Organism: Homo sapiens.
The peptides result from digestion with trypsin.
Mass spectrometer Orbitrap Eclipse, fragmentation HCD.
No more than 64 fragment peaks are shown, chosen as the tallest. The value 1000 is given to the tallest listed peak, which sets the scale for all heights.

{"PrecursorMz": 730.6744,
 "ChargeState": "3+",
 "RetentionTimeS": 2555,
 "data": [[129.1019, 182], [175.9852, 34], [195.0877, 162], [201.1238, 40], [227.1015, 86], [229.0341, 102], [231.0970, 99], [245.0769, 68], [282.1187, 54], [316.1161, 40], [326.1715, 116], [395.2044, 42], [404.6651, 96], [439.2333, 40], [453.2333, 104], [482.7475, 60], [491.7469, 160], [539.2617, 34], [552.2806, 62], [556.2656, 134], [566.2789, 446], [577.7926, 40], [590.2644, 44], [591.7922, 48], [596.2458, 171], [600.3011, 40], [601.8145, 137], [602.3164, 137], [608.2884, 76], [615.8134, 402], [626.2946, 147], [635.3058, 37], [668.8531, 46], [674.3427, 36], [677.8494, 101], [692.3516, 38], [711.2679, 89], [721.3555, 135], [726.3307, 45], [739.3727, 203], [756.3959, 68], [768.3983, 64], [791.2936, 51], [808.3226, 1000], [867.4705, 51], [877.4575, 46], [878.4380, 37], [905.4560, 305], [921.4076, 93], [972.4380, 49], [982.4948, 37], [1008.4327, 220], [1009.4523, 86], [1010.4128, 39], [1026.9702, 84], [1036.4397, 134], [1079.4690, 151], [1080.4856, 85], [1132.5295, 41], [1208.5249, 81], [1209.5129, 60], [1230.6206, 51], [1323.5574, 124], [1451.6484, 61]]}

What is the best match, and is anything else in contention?
HGSLGSSIKDEASLPDC(+57.02)SSSR
Confidence: 0.99
Not ruled out: none

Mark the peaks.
{"b2": 195.0877, "internal-SL": 201.1238, "internal-DE": 245.0769, "b3": 282.1187, "internal-DEA": 316.1161, "internal-LPD": 326.1715, "b4": 395.2044, "y7(2+)": 404.6651, "b10-H2O(2+)": 482.7475, "b10(2+)": 491.7469, "b6": 539.2617, "b11(2+)": 556.2656, "b12(2+)": 591.7922, "y5": 596.2458, "b7-H2O": 608.2884, "b7": 626.2946, "b13(2+)": 635.3058, "y6": 711.2679, "b8-H2O": 721.3555, "y13(2+)": 726.3307, "b8": 739.3727, "y7-NH3": 791.2936, "y7": 808.3226, "b9": 867.4705, "y8": 921.4076, "b10": 982.4948, "y9": 1008.4327, "y20(2+)": 1026.9702, "y10": 1079.4690, "y11": 1208.5249, "y12": 1323.5574, "y13": 1451.6484}

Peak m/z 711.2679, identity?
m/z 711.2679 corresponds to y6, i.e. the last 6 residues (DCSSSR), charge 1+.

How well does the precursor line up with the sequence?
Taking 730.6746 as the calculated m/z, the error equals -0.2 ppm.